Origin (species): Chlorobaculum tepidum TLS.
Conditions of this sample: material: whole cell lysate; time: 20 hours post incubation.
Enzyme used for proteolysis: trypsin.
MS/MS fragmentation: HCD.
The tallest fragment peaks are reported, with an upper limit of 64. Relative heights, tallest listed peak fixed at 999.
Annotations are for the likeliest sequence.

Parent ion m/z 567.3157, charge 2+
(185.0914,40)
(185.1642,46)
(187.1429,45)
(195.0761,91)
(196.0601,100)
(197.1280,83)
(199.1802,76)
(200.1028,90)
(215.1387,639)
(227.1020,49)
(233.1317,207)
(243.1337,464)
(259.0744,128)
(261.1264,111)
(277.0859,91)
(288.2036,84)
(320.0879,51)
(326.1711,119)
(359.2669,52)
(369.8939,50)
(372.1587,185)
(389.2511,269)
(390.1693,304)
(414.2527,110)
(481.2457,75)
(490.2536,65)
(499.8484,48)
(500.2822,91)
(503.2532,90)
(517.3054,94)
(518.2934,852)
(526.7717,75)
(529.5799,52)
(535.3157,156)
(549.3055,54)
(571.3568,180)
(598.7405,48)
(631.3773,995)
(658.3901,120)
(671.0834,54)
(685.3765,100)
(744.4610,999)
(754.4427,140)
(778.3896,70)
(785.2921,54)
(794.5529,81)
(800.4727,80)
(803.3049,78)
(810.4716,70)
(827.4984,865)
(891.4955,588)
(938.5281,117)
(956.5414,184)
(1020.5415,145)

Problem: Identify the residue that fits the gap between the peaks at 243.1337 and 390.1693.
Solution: Subtraction gives 147.0356, which matches the residue mass of methionine (M) with oxidation (147.0354).

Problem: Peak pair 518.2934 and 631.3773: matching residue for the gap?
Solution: Spacing 113.0839 -> leucine or isoleucine (L/I), residue mass 113.0841.

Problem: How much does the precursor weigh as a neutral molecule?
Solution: It comes to 1132.617 Da, via (m/z − 1.00728) × 2.

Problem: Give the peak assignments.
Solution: 215.1387 is a(2), 233.1317 is internal-M(+15.99)L-CO, 243.1337 is b(2), 259.0744 is internal-EM(+15.99)-H2O, 261.1264 is internal-M(+15.99)L, 277.0859 is internal-EM(+15.99), 288.2036 is y(2), 326.1711 is b(3)-CH4SO, 372.1587 is b(3)-H2O, 389.2511 is y(3), 390.1693 is b(3), 500.2822 is y(4)-H2O, 503.2532 is b(4), 518.2934 is y(4), 535.3157 is p-CH4SO 2+, 631.3773 is y(5), 744.4610 is y(6), 827.4984 is y(7)-CH4SO, 891.4955 is y(7), 956.5414 is y(8)-CH4SO, 1020.5415 is y(8)

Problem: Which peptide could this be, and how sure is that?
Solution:
  LEM(+15.99)LLETLR (99%)

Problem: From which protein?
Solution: Bacteriochlorophyllide d C-20 methyltransferase (bchU, Q8KGE0), residues 60 to 68.

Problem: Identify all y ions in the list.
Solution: y2, y3, y4, y5, y6, y7 and y8.

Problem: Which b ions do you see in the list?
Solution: b2, b3 and b4.

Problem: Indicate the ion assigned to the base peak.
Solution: That peak, m/z 744.4610, is y(6): the last 6 residues (LLETLR), charge 1+.